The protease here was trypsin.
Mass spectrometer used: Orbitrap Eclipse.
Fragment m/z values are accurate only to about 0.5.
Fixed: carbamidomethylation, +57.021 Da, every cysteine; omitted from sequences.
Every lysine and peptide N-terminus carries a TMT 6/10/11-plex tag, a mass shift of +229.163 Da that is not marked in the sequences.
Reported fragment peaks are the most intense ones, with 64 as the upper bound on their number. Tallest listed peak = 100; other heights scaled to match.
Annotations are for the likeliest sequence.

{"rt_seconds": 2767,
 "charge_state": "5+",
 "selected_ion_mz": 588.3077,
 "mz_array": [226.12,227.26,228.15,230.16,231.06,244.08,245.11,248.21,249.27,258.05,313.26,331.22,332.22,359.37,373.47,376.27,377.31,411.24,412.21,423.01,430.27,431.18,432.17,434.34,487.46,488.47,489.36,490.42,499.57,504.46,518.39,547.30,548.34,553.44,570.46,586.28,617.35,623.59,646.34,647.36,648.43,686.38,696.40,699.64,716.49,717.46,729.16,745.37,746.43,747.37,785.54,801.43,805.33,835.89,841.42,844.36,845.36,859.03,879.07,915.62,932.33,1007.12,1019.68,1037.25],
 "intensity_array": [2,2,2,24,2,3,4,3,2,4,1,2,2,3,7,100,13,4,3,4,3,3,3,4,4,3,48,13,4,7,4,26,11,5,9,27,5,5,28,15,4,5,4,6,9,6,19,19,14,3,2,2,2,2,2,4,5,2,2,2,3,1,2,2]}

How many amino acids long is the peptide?
23 amino acid residues.

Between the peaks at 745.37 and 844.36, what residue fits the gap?
The two peaks differ by 98.99; this matches valine (V), residue mass 99.07.

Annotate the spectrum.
{"y1": 376.27, "y2": 489.36, "b4": 646.34, "b3": 547.30, "b5": 745.37, "b4 13C": 647.36, "y1 13C": 377.31, "y2 13C": 490.42, "b3 13C": 548.34, "y3-H2O": 570.46, "y4": 716.49, "y13^2": 845.36, "b6": 844.36, "b7": 915.62, "b1": 331.22}

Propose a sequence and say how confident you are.
TTDVVVAGEFDQGSDEENVQVLK, 99%

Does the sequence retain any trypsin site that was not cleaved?
No missed sites.

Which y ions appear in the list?
y1, y2, y4 and y13.

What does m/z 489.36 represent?
Ion: y2. m/z: 489.36. Corresponds to the last 2 residues (LK), charge 1+.

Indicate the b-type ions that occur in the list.
b1, b3, b4, b5, b6 and b7.